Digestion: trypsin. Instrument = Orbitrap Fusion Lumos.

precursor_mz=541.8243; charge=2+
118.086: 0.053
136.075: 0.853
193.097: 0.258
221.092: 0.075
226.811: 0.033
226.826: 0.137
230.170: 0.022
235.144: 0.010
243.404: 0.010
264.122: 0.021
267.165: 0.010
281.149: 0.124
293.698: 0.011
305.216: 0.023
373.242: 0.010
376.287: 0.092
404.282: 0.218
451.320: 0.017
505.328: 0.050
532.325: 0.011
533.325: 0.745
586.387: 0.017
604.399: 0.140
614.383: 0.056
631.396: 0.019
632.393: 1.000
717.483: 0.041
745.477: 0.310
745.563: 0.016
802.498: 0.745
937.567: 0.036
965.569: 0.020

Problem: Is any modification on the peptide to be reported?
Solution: Yes. Modification list: a TMTpro tag on the N-terminus.

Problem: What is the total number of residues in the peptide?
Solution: Residue count: 7.

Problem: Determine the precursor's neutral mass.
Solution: Multiplying (m/z − 1.00728) by 2 gives a neutral mass of 1081.634 Da.

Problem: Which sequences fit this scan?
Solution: [TMTpro]-VEVLGYV
Reliability: 0.99
Next best: none close

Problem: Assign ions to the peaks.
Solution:
y1: 118.086
imm(Y): 136.075
int. GY-28: 193.097
int. GY: 221.092
y2: 281.149
tag ion: 305.216
a1: 376.287
b1: 404.282
a2: 505.328
b2: 533.325
a3: 604.399
b3-18: 614.383
b3: 632.393
a4: 717.483
b4: 745.477
b5: 802.498
a6: 937.567
b6: 965.569

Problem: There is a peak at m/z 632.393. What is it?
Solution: m/z 632.393 is assigned as b3, that is, the first 3 residues (VEV), charge 1+.

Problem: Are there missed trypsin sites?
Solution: Missed cleavages: none.

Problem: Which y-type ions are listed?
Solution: y1 and y2.